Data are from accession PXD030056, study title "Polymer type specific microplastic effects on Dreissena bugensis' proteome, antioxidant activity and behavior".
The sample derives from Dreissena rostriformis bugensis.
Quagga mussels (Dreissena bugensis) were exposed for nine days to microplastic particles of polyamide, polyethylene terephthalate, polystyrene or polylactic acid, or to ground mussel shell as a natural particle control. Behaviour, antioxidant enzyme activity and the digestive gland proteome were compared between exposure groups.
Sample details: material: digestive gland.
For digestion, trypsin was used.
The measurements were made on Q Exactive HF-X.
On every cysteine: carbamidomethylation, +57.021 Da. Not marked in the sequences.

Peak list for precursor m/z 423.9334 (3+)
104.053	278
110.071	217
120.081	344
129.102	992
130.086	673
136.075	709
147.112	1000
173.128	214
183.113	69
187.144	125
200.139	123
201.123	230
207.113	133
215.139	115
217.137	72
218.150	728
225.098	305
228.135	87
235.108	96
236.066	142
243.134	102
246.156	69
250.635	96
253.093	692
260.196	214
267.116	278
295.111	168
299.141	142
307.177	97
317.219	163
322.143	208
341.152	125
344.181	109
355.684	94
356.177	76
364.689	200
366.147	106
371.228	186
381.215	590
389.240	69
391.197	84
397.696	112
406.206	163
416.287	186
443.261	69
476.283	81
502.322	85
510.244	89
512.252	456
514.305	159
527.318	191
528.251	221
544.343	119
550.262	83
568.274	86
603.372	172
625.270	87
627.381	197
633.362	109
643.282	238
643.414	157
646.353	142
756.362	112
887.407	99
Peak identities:
- y_1, 147.112
- y_2, 260.196
- y_3, 317.219
- y_4, 416.287
- y_5, 544.343
- y_6, 643.414
- b_4, 443.261
- b_5, 514.305
- b_6, 627.381
- y_1-H2O, 129.102
- y_1-NH3, 130.086
- y_5-NH3, 527.318
- internal SALV, 371.228
Assignment: KVQSALVQVGLK
Posterior probability: 99%
Mods: none; Molecular formula: C57H104N16O16; Share of listed intensity explained: 31%; Source protein: NodB homology domain-containing protein (DPMN_078222, A0A9D3YNE7); Location: 129-140; Order taken from the database: K1-S4
Another precursor seems to contribute: LSHETVTIELK, charge 3, m/z 423.91; its peaks: b_2 201.123, y_3 389.240, y_4 502.322, b_5 568.274, y_5 603.372